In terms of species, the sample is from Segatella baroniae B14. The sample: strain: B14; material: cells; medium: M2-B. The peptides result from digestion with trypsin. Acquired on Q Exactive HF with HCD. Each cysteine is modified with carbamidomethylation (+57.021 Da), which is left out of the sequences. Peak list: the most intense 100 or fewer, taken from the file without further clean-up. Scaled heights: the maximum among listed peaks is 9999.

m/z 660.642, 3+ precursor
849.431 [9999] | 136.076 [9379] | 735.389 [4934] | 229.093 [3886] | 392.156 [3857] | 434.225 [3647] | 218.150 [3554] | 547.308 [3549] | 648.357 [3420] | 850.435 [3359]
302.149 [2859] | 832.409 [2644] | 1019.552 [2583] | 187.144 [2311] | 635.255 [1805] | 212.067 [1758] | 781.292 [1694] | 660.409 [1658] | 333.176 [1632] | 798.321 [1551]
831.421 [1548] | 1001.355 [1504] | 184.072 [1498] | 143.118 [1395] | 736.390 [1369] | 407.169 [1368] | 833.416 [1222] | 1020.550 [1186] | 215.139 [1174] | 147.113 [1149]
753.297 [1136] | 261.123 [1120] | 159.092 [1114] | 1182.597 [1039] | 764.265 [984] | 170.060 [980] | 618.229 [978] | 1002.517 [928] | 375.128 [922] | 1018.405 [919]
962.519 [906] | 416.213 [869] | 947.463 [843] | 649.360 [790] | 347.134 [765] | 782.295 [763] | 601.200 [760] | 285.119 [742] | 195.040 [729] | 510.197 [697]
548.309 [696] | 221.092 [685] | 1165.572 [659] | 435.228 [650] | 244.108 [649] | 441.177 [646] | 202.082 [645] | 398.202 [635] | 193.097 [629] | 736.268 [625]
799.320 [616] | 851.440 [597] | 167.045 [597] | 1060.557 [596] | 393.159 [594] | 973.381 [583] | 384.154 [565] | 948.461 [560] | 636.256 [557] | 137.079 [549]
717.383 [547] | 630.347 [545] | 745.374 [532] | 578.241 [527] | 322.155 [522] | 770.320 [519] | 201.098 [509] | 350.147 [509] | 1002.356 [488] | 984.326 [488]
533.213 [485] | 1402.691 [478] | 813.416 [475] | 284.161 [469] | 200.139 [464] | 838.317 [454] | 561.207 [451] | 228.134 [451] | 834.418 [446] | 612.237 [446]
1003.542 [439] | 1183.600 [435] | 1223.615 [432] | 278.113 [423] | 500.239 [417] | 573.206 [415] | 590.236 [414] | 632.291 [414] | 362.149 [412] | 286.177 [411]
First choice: NNYWGYYGINSTLTDAK
Estimated confidence: 99%
Modified residues: none; Elemental formula: C90H126N22O29; Intensity explained: 76%; Bond coverage: 14 of 16; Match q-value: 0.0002; Protein match: Outer membrane protein (PBR_0332, D8DXY3); Residues: 556-572; Taxon: Segatella baroniae; Residues the ladder does not order: Y7-G8
Peak identities:
y(1) +K 147.113
y(2) +A 218.150
y(3) +D 333.176
y(4) +T 434.225
y(5) +L 547.308
y(6) +T 648.357
y(7) +S 735.389
y(8) +N 849.431
y(9) +I 962.519
y(11) +YG 1182.597
y(13) +GY 1402.691
b(2) +NN 229.093
b(3) +Y 392.156
b(4) +W 578.241
b(5) +G 635.255
b(6) +Y 798.321
b(8) +YG 1018.405
y(2)-H2O 200.139
y(4)-H2O 416.213
y(6)-H2O 630.347
y(7)-H2O 717.383
y(8)-H2O 831.421
y(8)-NH3 832.409
y(10)-NH3 1002.517
y(11)-NH3 1165.572
b(2)-NH3 212.067
b(3)-NH3 375.128
b(4)-NH3 561.207
b(5)-NH3 618.229
b(6)-NH3 781.292
a(2) 201.098
internal NS-H2O 184.072
internal TL-CO 187.144
internal GY-CO 193.097
internal NS 202.082
internal TL 215.139
internal GY 221.092
internal IN 228.134
internal WG 244.108
internal NY 278.113
internal YW-CO 322.155
internal YW 350.147
internal GYY 384.154
internal YWG 407.169
internal GYYG 441.177
immonium Y 136.076
immonium W 159.092
immonium Y 13C 137.079
b(3) 13C 393.159
y(4) 13C 435.228
y(5) 13C 548.309
b(5) 13C 636.256
y(6) 13C 649.360
y(7) 13C 736.390
b(6)-NH3 13C 782.295
b(6) 13C 799.320
y(8)-NH3 13C 833.416
y(8)-NH3 13C2 834.418
y(8) 13C 850.435
y(8) 13C2 851.440
y(11) 13C 1183.600